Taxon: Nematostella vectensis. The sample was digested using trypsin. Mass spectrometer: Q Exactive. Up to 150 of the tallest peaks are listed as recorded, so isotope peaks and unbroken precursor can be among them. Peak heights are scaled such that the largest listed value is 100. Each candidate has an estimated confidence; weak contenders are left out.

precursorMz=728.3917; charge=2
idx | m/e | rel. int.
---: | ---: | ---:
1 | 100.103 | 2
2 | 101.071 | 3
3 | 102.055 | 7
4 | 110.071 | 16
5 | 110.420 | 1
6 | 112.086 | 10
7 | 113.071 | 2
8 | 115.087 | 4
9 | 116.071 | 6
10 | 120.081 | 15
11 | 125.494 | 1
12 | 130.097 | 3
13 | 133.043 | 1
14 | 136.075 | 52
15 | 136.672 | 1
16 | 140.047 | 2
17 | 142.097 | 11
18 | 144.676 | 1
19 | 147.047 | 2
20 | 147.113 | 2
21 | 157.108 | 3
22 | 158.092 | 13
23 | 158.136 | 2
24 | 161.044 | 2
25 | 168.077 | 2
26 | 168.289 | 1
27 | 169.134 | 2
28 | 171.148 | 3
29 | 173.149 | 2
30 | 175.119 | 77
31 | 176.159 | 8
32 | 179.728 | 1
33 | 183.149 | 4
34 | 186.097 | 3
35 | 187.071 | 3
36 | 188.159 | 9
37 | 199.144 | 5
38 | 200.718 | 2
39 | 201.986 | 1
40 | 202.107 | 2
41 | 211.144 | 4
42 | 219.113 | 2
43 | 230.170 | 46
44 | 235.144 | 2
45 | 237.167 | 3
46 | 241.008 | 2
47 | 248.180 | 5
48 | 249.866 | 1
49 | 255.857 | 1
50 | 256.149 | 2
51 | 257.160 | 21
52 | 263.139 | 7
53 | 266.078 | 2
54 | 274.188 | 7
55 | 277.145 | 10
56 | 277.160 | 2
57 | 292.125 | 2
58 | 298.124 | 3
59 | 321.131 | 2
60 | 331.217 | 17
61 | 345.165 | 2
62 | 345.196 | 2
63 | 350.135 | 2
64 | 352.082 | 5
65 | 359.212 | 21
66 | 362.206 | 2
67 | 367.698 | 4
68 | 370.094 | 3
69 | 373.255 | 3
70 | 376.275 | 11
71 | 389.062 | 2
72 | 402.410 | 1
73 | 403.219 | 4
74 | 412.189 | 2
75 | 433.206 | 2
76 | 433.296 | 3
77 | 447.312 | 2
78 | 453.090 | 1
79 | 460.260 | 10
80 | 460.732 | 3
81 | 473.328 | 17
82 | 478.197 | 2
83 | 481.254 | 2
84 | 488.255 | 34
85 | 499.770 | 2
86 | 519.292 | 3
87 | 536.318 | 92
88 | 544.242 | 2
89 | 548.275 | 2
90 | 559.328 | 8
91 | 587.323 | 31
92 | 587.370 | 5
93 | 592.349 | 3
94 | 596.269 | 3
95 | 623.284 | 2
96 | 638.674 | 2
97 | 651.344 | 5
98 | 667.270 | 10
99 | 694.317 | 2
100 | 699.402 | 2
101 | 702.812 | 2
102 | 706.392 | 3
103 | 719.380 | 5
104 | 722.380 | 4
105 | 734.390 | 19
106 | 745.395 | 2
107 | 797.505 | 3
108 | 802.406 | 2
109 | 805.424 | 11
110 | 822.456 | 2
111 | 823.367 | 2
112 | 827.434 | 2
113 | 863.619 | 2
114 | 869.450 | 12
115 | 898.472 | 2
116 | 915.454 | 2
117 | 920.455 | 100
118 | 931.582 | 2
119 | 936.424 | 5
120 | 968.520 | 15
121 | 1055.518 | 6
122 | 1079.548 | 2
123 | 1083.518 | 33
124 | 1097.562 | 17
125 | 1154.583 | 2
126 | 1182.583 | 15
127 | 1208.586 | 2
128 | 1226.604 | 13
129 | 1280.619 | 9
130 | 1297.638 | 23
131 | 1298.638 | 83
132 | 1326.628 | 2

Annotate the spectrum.
175.119 y1, 274.188 y2, 373.255 y3, 536.318 y4, 651.344 y5, 722.380 y6, 869.450 y7, 968.520 y8, 1097.562 y9, 359.212 b1, 488.255 b2, 587.323 b3, 734.390 b4, 805.424 b5, 920.455 b6, 1083.518 b7, 1182.583 b8, 157.108 y1-H2O, 158.092 y1-NH3, 257.160 y2-NH3, 519.292 y4-NH3, 1079.548 y9-H2O, 331.217 a1, 460.260 a2, 559.328 a3, 706.392 a4, 1055.518 a7, 719.380 p-H2O++, 171.148 internal VV-CO, 187.071 internal AD, 199.144 internal VV, 219.113 internal FA, 235.144 internal YV-CO, 263.139 internal YV, 350.135 internal ADY, 362.206 internal YVV, 433.206 internal VFAD, 102.055 imm(E), 112.086 imm(R-NH3), 120.081 imm(F), 136.075 imm(Y), 230.170 tag ion

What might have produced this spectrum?
[+229.1629]-EEVFADYVVR, 99%

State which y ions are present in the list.
y1, y2, y3, y4, y5, y6, y7, y8 and y9.

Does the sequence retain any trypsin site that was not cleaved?
Missed sites: 0.

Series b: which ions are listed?
b1, b2, b3, b4, b5, b6, b7 and b8.